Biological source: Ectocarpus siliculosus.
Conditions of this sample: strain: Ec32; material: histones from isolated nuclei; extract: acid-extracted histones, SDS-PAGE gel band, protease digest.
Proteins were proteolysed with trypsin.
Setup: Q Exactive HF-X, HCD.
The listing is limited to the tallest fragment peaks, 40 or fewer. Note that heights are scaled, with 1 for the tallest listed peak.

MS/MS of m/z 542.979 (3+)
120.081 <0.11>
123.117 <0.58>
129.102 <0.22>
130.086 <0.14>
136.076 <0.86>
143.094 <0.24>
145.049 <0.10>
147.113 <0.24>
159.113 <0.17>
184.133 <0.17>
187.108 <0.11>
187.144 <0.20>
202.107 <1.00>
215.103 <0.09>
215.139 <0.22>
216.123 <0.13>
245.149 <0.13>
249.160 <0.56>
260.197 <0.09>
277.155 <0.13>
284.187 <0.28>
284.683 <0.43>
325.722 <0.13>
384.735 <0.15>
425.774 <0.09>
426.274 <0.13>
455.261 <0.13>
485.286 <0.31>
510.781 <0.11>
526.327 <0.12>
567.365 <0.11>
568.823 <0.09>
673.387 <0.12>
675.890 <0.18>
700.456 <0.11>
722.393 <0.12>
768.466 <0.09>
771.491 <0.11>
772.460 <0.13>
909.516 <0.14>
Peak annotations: 147.113 is y1 +K; 260.197 is y2 +I; 673.387 is y6; 772.460 is y7 +V; 909.516 is y8 +H; 455.261 is y8^2; 568.823 is y10^2 +VQ; 675.890 is y12^2 +TL; 277.155 is b2 +LY; 129.102 is y1-18; 130.086 is y1-17; 510.781 is y9-17^2; 249.160 is a2; 136.076 is Y immonium
What it could be:
* LYTLVQHVEVANIK (0.99)
PTMs: none
Bond coverage: 7 of 13
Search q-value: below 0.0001
Protein: 60S ribosomal protein L31 (Esi_0141_0063, D8LF70)
Organism: Ectocarpus siliculosus
Precursor neutral mass: 1625.915 Da